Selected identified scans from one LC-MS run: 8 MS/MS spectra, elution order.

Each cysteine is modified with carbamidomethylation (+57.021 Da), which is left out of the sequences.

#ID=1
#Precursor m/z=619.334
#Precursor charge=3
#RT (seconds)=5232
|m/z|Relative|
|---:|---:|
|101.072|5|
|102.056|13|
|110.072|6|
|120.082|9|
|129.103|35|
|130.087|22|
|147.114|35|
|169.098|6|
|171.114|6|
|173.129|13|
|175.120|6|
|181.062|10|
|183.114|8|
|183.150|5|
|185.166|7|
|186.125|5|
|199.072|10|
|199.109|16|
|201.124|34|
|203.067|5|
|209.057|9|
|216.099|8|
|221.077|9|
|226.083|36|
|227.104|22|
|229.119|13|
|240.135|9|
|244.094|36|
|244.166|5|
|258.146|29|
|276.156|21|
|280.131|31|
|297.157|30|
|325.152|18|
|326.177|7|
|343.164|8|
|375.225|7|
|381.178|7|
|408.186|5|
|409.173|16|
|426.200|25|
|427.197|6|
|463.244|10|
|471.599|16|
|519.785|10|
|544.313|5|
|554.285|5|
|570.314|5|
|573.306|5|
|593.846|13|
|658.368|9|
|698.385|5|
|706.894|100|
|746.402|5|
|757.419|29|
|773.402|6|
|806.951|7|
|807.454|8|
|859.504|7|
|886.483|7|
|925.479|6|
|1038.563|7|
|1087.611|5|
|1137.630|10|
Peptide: ENVTPEVLDRSQLVEK
Conf.: 99%
Matched intensity: 67%
Organism: Homo sapiens
Annotated peaks: 147.114 -> y1, 276.156 -> y2, 375.225 -> y3, 859.504 -> y7, 1087.611 -> y9, 544.313 -> y9^2, 593.846 -> y10^2, 658.368 -> y11^2, 706.894 -> y12^2, 757.419 -> y13^2, 806.951 -> y14^2, 244.094 -> b2, 343.164 -> b3, 129.103 -> y1-H2O, 130.087 -> y1-NH3, 258.146 -> y2-H2O, 698.385 -> y12-NH3^2, 226.083 -> b2-H2O, 325.152 -> b3-H2O, 426.200 -> b4-H2O, 102.056 -> a1, 216.099 -> a2, 171.114 -> int(TP-CO), 173.129 -> int(VT-CO), 183.114 -> int(VT-H2O), 199.109 -> int(TP), 201.124 -> int(VT), 227.104 -> int(PE), 229.119 -> int(EV), 554.285 -> int(PEVLD), 101.072 -> imm. Q, 807.454 -> y14^2 isotope

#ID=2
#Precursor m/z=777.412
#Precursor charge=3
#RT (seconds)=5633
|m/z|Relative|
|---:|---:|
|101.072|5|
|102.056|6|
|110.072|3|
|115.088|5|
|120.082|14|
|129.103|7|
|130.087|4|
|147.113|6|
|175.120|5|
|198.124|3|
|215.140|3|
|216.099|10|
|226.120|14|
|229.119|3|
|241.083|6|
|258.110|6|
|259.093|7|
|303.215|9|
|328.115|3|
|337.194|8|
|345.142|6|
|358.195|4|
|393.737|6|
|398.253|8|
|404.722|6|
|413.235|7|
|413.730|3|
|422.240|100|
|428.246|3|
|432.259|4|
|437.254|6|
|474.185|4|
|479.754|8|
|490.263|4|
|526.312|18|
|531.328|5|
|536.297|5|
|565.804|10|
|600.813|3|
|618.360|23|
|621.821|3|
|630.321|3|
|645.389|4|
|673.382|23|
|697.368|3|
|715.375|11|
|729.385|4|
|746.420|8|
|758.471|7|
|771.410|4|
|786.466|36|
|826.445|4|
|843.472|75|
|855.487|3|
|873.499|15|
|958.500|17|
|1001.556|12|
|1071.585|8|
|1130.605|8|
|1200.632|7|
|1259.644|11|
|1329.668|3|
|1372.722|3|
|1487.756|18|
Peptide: RIQQFLSQEELDPQSVERK
Conf.: 99%
Matched intensity: 92%
Organism: Homo sapiens
Annotated peaks: 147.113 -> y1, 303.215 -> y2, 432.259 -> y3, 531.328 -> y4, 618.360 -> y5, 746.420 -> y6, 843.472 -> y7, 422.240 -> y7^2, 958.500 -> y8, 479.754 -> y8^2, 1071.585 -> y9, 536.297 -> y9^2, 1200.632 -> y10, 600.813 -> y10^2, 1329.668 -> y11, 398.253 -> b3, 526.312 -> b4, 673.382 -> b5, 337.194 -> b5^2, 786.466 -> b6, 393.737 -> b6^2, 873.499 -> b7, 437.254 -> b7^2, 1001.556 -> b8, 1130.605 -> b9, 565.804 -> b9^2, 1259.644 -> b10, 630.321 -> b10^2, 1372.722 -> b11, 1487.756 -> b12, 129.103 -> y1-H2O, 130.087 -> y1-NH3, 826.445 -> y7-NH3, 413.235 -> y7-H2O^2, 413.730 -> y7-NH3^2, 855.487 -> b7-H2O, 428.246 -> b7-H2O^2, 645.389 -> a5, 758.471 -> a6, 771.410 -> prec-H2O^3, 198.124 -> int(PQ-CO), 216.099 -> int(SQ), 226.120 -> int(PQ), 229.119 -> int(LD), 241.083 -> int(EE-H2O), 258.110 -> int(QE), 259.093 -> int(EE), 345.142 -> int(SQE), 474.185 -> int(SQEE), 697.368 -> int(PQSVER), 101.072 -> imm. Q, 102.056 -> imm. E, 120.082 -> imm. F

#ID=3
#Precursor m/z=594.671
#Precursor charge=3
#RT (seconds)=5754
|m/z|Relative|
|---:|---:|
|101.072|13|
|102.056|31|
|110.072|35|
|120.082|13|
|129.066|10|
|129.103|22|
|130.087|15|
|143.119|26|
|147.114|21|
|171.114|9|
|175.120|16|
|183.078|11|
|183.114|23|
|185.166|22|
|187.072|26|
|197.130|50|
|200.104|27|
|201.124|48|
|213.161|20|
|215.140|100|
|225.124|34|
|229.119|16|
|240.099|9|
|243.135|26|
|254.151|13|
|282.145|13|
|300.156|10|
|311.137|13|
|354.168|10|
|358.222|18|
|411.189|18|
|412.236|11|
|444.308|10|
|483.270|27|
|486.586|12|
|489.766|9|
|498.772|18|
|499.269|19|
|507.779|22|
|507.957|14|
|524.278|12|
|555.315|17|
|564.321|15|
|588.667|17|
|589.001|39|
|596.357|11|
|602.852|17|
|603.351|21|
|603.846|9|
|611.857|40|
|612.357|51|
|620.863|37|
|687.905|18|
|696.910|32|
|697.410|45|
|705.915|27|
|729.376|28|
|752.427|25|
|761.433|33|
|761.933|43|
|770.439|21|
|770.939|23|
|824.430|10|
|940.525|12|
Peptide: ELEGILLPSDRDRLR
Conf.: 99%
Matched intensity: 59%
Organism: Homo sapiens
Annotated peaks: 175.120 -> y1, 444.308 -> y3, 358.222 -> y5^2, 507.779 -> y8^2, 564.321 -> y9^2, 620.863 -> y10^2, 705.915 -> y12^2, 770.439 -> y13^2, 243.135 -> b2, 498.772 -> y8-H2O^2, 499.269 -> y8-NH3^2, 555.315 -> y9-H2O^2, 611.857 -> y10-H2O^2, 696.910 -> y12-H2O^2, 697.410 -> y12-NH3^2, 761.433 -> y13-H2O^2, 225.124 -> b2-H2O, 354.168 -> b3-H2O, 411.189 -> b4-H2O, 524.278 -> b5-H2O, 102.056 -> a1, 215.140 -> a2, 588.667 -> prec-H2O^3, 589.001 -> prec-NH3^3, 143.119 -> int(GI-CO), 171.114 -> int(GI), 187.072 -> int(EG), 282.145 -> int(LEG-H2O), 300.156 -> int(LEG), 612.357 -> y10-H2O^2 isotope, 761.933 -> y13-H2O^2 isotope, 770.939 -> y13^2 isotope

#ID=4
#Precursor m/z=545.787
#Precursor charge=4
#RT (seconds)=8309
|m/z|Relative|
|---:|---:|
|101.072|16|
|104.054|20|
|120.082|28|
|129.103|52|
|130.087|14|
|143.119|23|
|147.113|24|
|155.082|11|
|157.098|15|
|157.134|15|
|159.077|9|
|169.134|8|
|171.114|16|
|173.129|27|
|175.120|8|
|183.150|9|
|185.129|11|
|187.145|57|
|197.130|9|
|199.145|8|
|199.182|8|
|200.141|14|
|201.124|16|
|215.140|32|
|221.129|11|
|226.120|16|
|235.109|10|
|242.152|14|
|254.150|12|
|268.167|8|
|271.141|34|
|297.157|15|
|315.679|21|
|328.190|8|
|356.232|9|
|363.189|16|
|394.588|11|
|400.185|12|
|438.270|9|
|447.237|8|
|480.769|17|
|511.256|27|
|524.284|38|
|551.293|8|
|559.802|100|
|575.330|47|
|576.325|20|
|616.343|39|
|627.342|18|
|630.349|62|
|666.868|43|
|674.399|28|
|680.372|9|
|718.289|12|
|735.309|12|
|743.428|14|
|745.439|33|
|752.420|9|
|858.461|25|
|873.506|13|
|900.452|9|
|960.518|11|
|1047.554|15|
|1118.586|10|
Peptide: LGNDFMGITLASSQAVSNARK
Conf.: 99%
Matched intensity: 60%
Organism: Homo sapiens
Annotated peaks: 147.113 -> y1, 575.330 -> y5, 674.399 -> y6, 745.439 -> y7, 873.506 -> y8, 960.518 -> y9, 480.769 -> y9^2, 1047.554 -> y10, 524.284 -> y10^2, 1118.586 -> y11, 559.802 -> y11^2, 616.343 -> y12^2, 666.868 -> y13^2, 171.114 -> b2, 400.185 -> b4, 735.309 -> b7, 129.103 -> y1-H2O, 130.087 -> y1-NH3, 551.293 -> y11-NH3^2, 718.289 -> b7-NH3, 143.119 -> a2, 157.134 -> int(LA-CO), 159.077 -> int(AS), 185.129 -> int(LA), 187.145 -> int(IT-CO), 197.130 -> int(IT-H2O), 215.140 -> int(IT), 101.072 -> imm. Q, 104.054 -> imm. M, 120.082 -> imm. F

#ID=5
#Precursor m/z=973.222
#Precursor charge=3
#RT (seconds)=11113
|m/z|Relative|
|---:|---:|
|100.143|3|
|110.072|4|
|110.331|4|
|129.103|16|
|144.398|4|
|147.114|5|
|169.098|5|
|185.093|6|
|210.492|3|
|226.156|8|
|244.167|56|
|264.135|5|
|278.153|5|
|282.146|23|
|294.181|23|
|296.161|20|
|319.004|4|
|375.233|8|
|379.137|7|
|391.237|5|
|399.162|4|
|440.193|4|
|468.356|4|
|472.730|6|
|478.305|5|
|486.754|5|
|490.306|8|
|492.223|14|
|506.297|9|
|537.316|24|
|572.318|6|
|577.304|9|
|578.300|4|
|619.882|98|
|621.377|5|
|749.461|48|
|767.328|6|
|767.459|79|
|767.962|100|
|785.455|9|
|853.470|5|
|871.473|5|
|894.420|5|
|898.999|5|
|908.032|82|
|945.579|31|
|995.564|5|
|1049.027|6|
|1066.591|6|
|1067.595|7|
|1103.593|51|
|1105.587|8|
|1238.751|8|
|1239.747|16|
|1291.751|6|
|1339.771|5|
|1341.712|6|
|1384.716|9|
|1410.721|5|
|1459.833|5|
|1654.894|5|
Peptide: KQPAFPASYIPPSPPTPPVPVPPPTLPK
Conf.: 90%
Matched intensity: 77%
Organism: Homo sapiens
Annotated peaks: 147.114 -> y1, 244.167 -> y2, 749.461 -> y7, 375.233 -> y7^2, 945.579 -> y9, 1238.751 -> y12, 619.882 -> y12^2, 767.459 -> y15^2, 908.032 -> y18^2, 572.318 -> b5, 1103.593 -> b10, 1384.716 -> b13, 129.103 -> y1-H2O, 226.156 -> y2-H2O, 169.098 -> b3-NH3^2, 278.153 -> b5-NH3^2, 486.754 -> b9-H2O^2, 185.093 -> int(PS), 264.135 -> int(PPS-H2O), 282.146 -> int(PPS), 294.181 -> int(PPV), 296.161 -> int(PPT), 391.237 -> int(PPVP), 490.306 -> int(PPVPV), 506.297 -> int(PPPTL), 577.304 -> int(PPSPPT), 767.962 -> y15^2 isotope

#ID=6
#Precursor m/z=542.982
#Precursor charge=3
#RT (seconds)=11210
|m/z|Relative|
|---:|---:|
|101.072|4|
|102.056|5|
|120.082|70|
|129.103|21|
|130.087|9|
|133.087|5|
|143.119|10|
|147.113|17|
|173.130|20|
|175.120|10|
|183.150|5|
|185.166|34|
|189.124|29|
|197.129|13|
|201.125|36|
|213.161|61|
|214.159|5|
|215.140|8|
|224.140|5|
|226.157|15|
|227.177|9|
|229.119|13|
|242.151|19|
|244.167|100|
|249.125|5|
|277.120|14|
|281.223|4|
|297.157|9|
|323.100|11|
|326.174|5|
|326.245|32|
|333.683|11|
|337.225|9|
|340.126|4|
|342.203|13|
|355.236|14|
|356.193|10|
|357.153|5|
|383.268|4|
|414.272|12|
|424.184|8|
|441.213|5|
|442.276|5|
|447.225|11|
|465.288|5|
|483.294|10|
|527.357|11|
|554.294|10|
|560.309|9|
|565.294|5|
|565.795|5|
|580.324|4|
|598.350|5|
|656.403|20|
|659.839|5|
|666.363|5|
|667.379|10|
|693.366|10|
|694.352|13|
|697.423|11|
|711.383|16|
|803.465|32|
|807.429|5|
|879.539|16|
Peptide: QLIQNNLFEIGIPK
Conf.: 99%
Matched intensity: 52%
Organism: Homo sapiens
Annotated peaks: 147.113 -> y1, 244.167 -> y2, 414.272 -> y4, 527.357 -> y5, 656.403 -> y6, 803.465 -> y7, 242.151 -> b2, 355.236 -> b3, 483.294 -> b4, 711.383 -> b6, 129.103 -> y1-H2O, 130.087 -> y1-NH3, 226.157 -> y2-H2O, 224.140 -> b2-H2O, 337.225 -> b3-H2O, 465.288 -> b4-H2O, 693.366 -> b6-H2O, 694.352 -> b6-NH3, 807.429 -> b7-NH3, 101.072 -> a1, 214.159 -> a2, 227.177 -> int(LI), 249.125 -> int(FE-CO), 277.120 -> int(FE), 356.193 -> int(IQN), 357.153 -> int(QNN), 447.225 -> int(FEIG), 102.056 -> imm. E, 120.082 -> imm. F

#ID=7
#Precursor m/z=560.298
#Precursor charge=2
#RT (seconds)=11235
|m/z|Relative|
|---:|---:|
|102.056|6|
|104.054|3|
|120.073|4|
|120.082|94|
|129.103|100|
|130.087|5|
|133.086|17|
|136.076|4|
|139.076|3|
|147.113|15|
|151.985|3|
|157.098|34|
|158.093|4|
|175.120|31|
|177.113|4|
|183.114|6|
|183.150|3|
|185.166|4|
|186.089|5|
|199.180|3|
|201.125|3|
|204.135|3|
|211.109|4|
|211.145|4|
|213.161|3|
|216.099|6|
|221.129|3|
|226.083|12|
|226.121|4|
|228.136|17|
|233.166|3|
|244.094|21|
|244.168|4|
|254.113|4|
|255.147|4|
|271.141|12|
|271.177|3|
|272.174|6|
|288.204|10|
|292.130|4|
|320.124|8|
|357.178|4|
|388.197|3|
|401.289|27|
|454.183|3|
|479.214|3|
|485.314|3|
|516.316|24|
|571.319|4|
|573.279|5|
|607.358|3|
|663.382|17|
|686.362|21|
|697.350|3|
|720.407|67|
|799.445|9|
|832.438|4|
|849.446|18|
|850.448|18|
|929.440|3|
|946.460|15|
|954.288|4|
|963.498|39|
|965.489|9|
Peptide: (carb)-INEGFDLLR
Conf.: 99%
Matched intensity: 72%
Organism: Homo sapiens
Annotated peaks: 175.120 -> y1, 288.204 -> y2, 401.289 -> y3, 516.316 -> y4, 663.382 -> y5, 720.407 -> y6, 849.446 -> y7, 963.498 -> y8, 157.098 -> b1, 271.141 -> b2, 158.093 -> y1-NH3, 271.177 -> y2-NH3, 946.460 -> y8-NH3, 254.113 -> b2-NH3, 129.103 -> a1, 216.099 -> int(NE-CO), 226.083 -> int(NE-H2O), 244.094 -> int(NE), 320.124 -> int(GFD), 102.056 -> imm. E, 120.082 -> imm. F, 850.448 -> y7 isotope

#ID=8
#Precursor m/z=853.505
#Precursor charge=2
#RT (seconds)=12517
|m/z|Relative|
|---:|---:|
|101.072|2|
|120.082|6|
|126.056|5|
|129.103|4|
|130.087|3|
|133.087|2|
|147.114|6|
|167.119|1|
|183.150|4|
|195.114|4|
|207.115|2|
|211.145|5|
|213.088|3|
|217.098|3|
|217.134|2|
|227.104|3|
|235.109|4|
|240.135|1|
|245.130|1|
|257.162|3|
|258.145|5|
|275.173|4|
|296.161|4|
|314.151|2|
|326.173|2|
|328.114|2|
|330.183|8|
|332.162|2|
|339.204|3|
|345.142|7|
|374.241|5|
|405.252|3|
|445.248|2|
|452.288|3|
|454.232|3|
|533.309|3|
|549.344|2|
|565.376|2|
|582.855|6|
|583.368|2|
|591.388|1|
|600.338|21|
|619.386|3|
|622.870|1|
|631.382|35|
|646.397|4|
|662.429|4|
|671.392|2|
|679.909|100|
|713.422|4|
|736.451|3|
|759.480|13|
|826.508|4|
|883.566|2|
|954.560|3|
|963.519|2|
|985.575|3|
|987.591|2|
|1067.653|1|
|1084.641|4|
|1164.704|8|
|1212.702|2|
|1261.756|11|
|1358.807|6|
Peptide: FSLPPPLQLIPEVQK
Conf.: 99%
Matched intensity: 83%
Organism: Homo sapiens
Annotated peaks: 147.114 -> y1, 275.173 -> y2, 374.241 -> y3, 600.338 -> y5, 713.422 -> y6, 826.508 -> y7, 954.560 -> y8, 1067.653 -> y9, 1164.704 -> y10, 582.855 -> y10^2, 1261.756 -> y11, 631.382 -> y11^2, 1358.807 -> y12, 679.909 -> y12^2, 736.451 -> y13^2, 235.109 -> b2, 445.248 -> b4, 129.103 -> y1-H2O, 130.087 -> y1-NH3, 257.162 -> y2-H2O, 258.145 -> y2-NH3, 622.870 -> y11-NH3^2, 671.392 -> y12-NH3^2, 217.098 -> b2-H2O, 330.183 -> b3-H2O, 207.115 -> a2, 167.119 -> int(PP-CO), 183.150 -> int(LP-CO), 195.114 -> int(PP), 211.145 -> int(LP), 227.104 -> int(PE), 326.173 -> int(PEV), 339.204 -> int(PLQ), 405.252 -> int(LPPP), 452.288 -> int(PLQL), 454.232 -> int(PEVQ), 533.309 -> int(PPPLQ), 549.344 -> int(PPLQL), 565.376 -> int(PLQLI), 646.397 -> int(PPPLQL), 662.429 -> int(PPLQLI), 101.072 -> imm. Q, 120.082 -> imm. F

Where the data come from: Sample organism: Homo sapiens. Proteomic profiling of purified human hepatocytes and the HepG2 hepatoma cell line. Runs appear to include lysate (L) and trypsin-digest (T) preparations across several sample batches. Recorded for this sample: method: Q Exactive, LC-MS/MS. The proteins underwent trypsin digestion. Fragmentation used: HCD.